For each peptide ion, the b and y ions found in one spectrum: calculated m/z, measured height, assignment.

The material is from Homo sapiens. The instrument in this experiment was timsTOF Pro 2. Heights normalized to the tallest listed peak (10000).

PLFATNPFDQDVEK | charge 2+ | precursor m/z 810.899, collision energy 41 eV
[358.213,8540] (b3)
[375.224,6846] (y3)
[429.250,4231] (b4)
[618.309,3691] (y5)
[644.340,8921] (b6)
[733.336,10000] (y6)
[741.393,5771] (b7)
[880.405,6230] (y7)
[888.461,3230] (b8)
[977.457,4231] (y8)
[1003.488,5308] (b9)
[1091.500,8154] (y9)
[1192.548,5537] (y10)
[1263.585,2922] (y11)
[1474.685,5078] (b13)

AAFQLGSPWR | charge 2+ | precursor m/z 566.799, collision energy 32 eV
[290.150,657] (b3)
[361.198,692] (y2)
[418.208,874] (b4)
[458.251,2781] (y3)
[531.293,973] (b5)
[545.283,3269] (y4)
[588.314,450] (b6)
[602.305,9395] (y5)
[675.346,741] (b7)
[715.389,10000] (y6)
[843.447,3679] (y7)
[958.478,375] (b9)
[990.516,671] (y8)
[1061.553,370] (y9)

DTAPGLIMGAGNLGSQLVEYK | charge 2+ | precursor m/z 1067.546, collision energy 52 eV
[310.176,8760] (y2)
[538.287,9487] (y4)
[555.277,10000] (b6)
[651.371,9414] (y5)
[668.361,5107] (b7)
[779.430,4890] (y6)
[799.402,4817] (b8)
[856.423,3577] (b9)
[866.462,7373] (y7)
[923.483,6206] (y8)
[1036.567,4380] (y9)
[1579.815,2190] (y15)

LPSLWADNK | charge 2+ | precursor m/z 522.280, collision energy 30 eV
[261.156,4675] (y2)
[298.176,5801] (b3)
[376.183,7100] (y3)
[411.260,4285] (b4)
[447.220,2986] (y4)
[633.299,3464] (y5)
[668.377,2510] (b6)
[746.383,6538] (y6)
[833.415,10000] (y7)
[897.446,2467] (b8)
[930.468,7661] (y8)

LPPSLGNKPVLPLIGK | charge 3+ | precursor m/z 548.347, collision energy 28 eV
[317.218,7554] (y3)
[395.229,4946] (b4)
[452.766,6274] (b9 2+)
[527.355,10000] (y5)
[607.369,7607] (b12 2+)
[624.906,9785] (y12 2+)
[716.948,7715] (y14 2+)
[739.508,6172] (y7)
[836.560,3618] (y8)

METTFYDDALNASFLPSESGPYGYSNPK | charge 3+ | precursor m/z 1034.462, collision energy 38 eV
[358.208,5850] (y3)
[362.138,7349] (b3)
[445.241,6055] (y4)
[608.304,7959] (y5)
[610.254,5171] (b5)
[691.815,10000] (y13 2+)
[773.317,6665] (b6)
[821.891,5781] (y15 2+)
[828.389,6665] (y7)
[888.344,5239] (b7)
[900.926,4082] (y17 2+)
[925.441,2449] (y8)
[957.947,5986] (y18 2+)
[982.463,2041] (y9)
[1003.371,612] (b8)
[1069.495,4014] (y10)
[1187.493,3198] (b10)
[1459.605,7007] (b13)

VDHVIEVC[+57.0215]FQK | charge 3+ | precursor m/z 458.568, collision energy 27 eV
[275.171,7393] (y2)
[352.162,5029] (b3)
[422.240,8789] (y3)
[451.230,5454] (b4)
[462.236,2969] (y7 2+)
[564.314,8364] (b5)
[582.270,4182] (y4)
[681.339,10000] (y5)
[693.357,3635] (b6)
[792.425,4607] (b7)

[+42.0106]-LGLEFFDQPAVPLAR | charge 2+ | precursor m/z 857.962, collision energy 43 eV
[246.156,2932] (y2)
[359.240,2413] (y3)
[456.293,3916] (y4)
[555.361,5640] (y5)
[626.398,1699] (y6)
[723.451,10000] (y7)
[749.387,2661] (b6)
[851.510,5371] (y8)
[864.414,1207] (b7)
[966.537,7339] (y9)
[1113.605,2808] (y10)
[1160.562,1305] (b10)
[1259.631,1749] (b11)
[1260.674,2856] (y11)
[1389.716,493] (y12)
[1502.800,1453] (y13)

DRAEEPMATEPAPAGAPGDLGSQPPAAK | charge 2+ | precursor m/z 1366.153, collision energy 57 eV
[386.240,10000] (y4)
[483.293,6396] (y5)
[698.383,6543] (y7)
[868.489,3235] (y9)
[983.516,3235] (y10)
[1130.478,6543] (b10)
[1137.590,4558] (y12)
[1208.627,662] (y13)
[1298.568,3823] (b12)
[1433.738,4707] (y16)
[1594.717,3970] (b16)

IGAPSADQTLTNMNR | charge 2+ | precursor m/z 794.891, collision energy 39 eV
[420.202,4150] (y3)
[497.272,2886] (b6)
[534.245,3281] (y4)
[635.293,10000] (y5)
[740.357,4111] (b8)
[748.377,2332] (y6)
[849.425,4585] (y7)
[977.483,2766] (y8)
[1055.537,1621] (b11)
[1092.510,5532] (y9)
[1163.547,4624] (y10)
[1250.579,3479] (y11)
[1300.620,1501] (b13)
[1347.632,870] (y12)

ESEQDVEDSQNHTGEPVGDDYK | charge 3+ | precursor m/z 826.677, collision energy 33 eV
[346.124,8296] (b3)
[474.183,7896] (b4)
[589.210,3806] (b5)
[597.251,7954] (y5)
[666.297,4204] (y12 2+)
[688.278,5229] (b6)
[778.808,10000] (b14 2+)
[831.356,1193] (y15 2+)
[891.856,9941] (b16 2+)
[895.877,6934] (y16 2+)
[945.411,5854] (y17 2+)
[979.437,3408] (y9)
[1002.924,4490] (y18 2+)

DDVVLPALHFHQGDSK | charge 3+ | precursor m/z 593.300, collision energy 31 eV
[234.145,10000] (y2)
[330.130,3250] (b3)
[349.172,5850] (y3)
[534.252,2900] (y5)
[534.765,7900] (y9 2+)
[570.283,1350] (y10 2+)
[618.810,7549] (y11 2+)
[671.311,5601] (y6)
[675.352,4900] (y12 2+)
[715.365,4451] (b13 2+)
[724.886,5352] (y13 2+)
[818.379,3149] (y7)
[823.456,6348] (b8)
[955.438,3101] (y8)
[1068.522,3350] (y9)
[1139.559,3850] (y10)
[1236.612,3999] (y11)

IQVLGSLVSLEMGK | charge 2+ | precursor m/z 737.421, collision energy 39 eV
[204.134,1484] (y2)
[242.150,2115] (b2)
[335.175,2201] (y3)
[341.218,7578] (b3)
[454.302,3105] (b4)
[464.217,2474] (y4)
[511.324,2559] (b5)
[577.301,3704] (y5)
[598.356,2098] (b6)
[664.333,6143] (y6)
[711.440,1536] (b7)
[763.402,4744] (y7)
[810.508,1587] (b8)
[876.486,2014] (y8)
[897.540,2201] (b9)
[963.518,1433] (y9)
[1020.539,10000] (y10)
[1133.623,5767] (y11)
[1139.667,1689] (b11)
[1232.692,1741] (y12)
[1360.750,1331] (y13)